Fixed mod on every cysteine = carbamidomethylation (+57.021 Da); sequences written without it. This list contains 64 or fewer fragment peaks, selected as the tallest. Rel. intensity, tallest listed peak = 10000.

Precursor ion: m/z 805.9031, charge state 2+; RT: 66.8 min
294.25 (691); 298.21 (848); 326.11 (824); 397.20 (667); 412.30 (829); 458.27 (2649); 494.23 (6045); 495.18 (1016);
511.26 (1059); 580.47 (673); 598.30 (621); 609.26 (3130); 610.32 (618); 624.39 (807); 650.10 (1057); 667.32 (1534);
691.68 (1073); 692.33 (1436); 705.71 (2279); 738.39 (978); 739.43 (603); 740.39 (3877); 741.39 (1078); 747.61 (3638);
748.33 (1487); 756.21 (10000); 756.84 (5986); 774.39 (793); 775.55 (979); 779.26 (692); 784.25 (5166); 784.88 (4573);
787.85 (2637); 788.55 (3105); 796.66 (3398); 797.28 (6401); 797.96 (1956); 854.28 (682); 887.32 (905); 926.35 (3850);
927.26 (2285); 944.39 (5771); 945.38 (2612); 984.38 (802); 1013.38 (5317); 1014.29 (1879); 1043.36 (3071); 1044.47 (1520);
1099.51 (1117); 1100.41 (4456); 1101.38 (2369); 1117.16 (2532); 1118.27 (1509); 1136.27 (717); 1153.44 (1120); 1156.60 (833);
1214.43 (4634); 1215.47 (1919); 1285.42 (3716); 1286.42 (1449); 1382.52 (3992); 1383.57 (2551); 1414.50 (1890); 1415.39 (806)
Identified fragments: y2 +IR(+6) at 294.25 | y4 +TV at 494.23 | y5 +D at 609.26 | y6 +M at 740.39 | y7 +W at 926.35 | y8 +S at 1013.38 | y9 +S at 1100.41 | y10 +N at 1214.43 | y11 +A at 1285.42 | y12 +E at 1414.50 | y13(2+) +P at 756.21 | b3 +VPE at 326.11 | b4 +A at 397.20 | b5 +N at 511.26 | b6 +S at 598.30 | b8-NH3 at 854.28 | b9-H2O at 984.38 | prec-H2O(2+) at 796.66 | y4 isotope at 495.18 | y5 isotope at 610.32 | y6 isotope at 741.39 | y7 isotope at 927.26 | y8 isotope at 1014.29 | y9 isotope at 1101.38 | y10 isotope at 1215.47 | y11 isotope at 1286.42 | y12 isotope at 1415.39
Proposed peptide: VPEANSSWMDTVIR(+6) (confidence 99%)
Calculated mass: 1609.7866 Da | Precursor error: +3.1 ppm | Bond coverage: 11 of 13 | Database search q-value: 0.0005 | Taxon: Mus musculus | Precursor neutral mass: 1609.792 Da | Residues whose order the peaks leave open: T11-V12, I13-R14

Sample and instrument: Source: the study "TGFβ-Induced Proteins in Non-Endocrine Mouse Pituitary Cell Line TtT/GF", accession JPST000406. The sample is from Mus musculus. Sample details: strain: TtT/GF; material: cultured cells; silac mix: vehicle (light) and TGFβ (heavy); fraction: fraction 3. Cleaved with trypsin. The instrument in this experiment was LTQ Orbitrap. Low-resolution MS/MS; allow 0.5 m/z on fragment masses.